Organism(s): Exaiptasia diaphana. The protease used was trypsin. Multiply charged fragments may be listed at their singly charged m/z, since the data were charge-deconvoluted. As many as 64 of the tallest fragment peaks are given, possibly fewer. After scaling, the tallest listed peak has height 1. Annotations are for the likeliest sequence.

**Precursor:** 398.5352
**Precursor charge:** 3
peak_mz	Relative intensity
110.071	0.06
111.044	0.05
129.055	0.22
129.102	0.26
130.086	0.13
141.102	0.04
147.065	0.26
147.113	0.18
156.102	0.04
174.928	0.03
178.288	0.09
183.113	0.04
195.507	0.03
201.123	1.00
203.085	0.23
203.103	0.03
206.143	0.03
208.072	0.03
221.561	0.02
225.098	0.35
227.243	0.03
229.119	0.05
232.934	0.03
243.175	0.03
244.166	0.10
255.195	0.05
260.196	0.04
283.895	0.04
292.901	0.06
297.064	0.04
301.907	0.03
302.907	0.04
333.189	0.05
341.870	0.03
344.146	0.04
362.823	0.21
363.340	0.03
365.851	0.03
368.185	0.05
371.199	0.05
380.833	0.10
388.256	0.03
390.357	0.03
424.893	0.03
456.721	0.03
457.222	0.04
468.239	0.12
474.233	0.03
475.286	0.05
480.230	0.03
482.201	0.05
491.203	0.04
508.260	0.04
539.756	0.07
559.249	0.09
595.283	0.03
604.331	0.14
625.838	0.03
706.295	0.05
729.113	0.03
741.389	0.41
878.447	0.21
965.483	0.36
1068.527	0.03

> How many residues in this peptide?
Residue count: 10.

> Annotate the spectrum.
201.123 is a2, 741.389 is y6, 965.483 is y8, 225.098 is SH internal, 129.102 is y1-H2O, 878.447 is y7, 147.113 is y1, 604.331 is y5, 130.086 is y1-NH3, 110.071 is immonium H, 475.286 is y4, 371.199 is y6++, 229.119 is b2, 482.201 is HESQ internal, 260.196 is y2, 491.203 is SHHE internal, 388.256 is y3

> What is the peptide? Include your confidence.
DISHHESQIK
How sure: very high

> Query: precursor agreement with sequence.
The m/z should be 398.5352 in theory, so the error is +0.1 ppm.